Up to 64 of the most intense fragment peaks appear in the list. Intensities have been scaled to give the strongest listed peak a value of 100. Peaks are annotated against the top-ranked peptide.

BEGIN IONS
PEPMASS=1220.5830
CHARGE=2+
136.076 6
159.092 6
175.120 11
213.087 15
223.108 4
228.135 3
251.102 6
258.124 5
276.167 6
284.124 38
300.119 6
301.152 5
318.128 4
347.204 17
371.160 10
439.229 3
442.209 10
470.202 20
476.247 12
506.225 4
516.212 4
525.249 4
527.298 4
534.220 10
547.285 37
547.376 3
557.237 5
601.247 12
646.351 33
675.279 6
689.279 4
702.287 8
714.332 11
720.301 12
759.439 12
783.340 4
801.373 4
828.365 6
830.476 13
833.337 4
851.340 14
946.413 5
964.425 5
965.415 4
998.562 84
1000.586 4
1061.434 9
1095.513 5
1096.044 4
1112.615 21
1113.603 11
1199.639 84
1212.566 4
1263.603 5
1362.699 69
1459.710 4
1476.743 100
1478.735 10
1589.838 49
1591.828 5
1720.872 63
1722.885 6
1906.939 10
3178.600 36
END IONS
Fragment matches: [(175.120, "y1 +R"), (276.167, "y2 +T"), (347.204, "y3 +A"), (476.247, "y4 +E"), (547.285, "y5 +A"), (646.351, "y6 +V"), (759.439, "y7 +I"), (830.476, "y8 +A"), (998.562, "y10 +PA"), (1112.615, "y11 +N"), (1199.639, "y12 +S"), (1362.699, "y13 +Y"), (1476.743, "y14 +N"), (1589.838, "y15 +L"), (1720.872, "y16 +M"), (1906.939, "y17 +W"), (251.102, "b2 +YS"), (534.220, "b5 +PDA"), (720.301, "b6 +W"), (851.340, "b7 +M"), (964.425, "b8 +L"), (1459.710, "y14-17"), (516.212, "b5-18"), (702.287, "b6-18"), (833.337, "b7-18"), (946.413, "b8-18"), (1061.434, "b9-17"), (223.108, "a2"), (506.225, "a5"), (213.087, "internal PD"), (228.135, "internal LN"), (258.124, "internal AW"), (284.124, "internal PDA"), (300.119, "internal SPD"), (318.128, "internal WM"), (371.160, "internal SPDA"), (470.202, "internal PDAW"), (601.247, "internal PDAWM"), (714.332, "internal PDAWML"), (136.076, "Y immonium"), (159.092, "W immonium")]
Top candidate: YSPDAWMLNYSNPAAIVAEATR
Assignment confidence: 99%
Not ruled out: none in contention
Modifications: none; Calculated monoisotopic mass: 2439.1529 Da; Precursor error: -0.6 ppm; Explained intensity: 85%; Cleavages seen: 17 of 21; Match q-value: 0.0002; Protein: Maltose-6'-phosphate glucosidase (glvA, P54716); Location: 138-159; Protein's organism: Bacillus subtilis; Neutral mass: 2439.151 Da; Order not shown by the fragments: Y1-S2, P3-A5, P13-A14

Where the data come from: The analysed material came from Bacillus subtilis subsp. subtilis str. 168. In-cell crosslinking mass spectrometry (DSSO crosslinker) and co-fractionation mass spectrometry were combined to identify protein–protein interactions in Bacillus subtilis 168. The interactions were then modelled with AlphaFold-Multimer. A whole-cell label-free proteome of untreated cells was used to estimate protein abundance. The sample: strain: 168. The digestion used trypsin. Mass spectrometer: Q Exactive.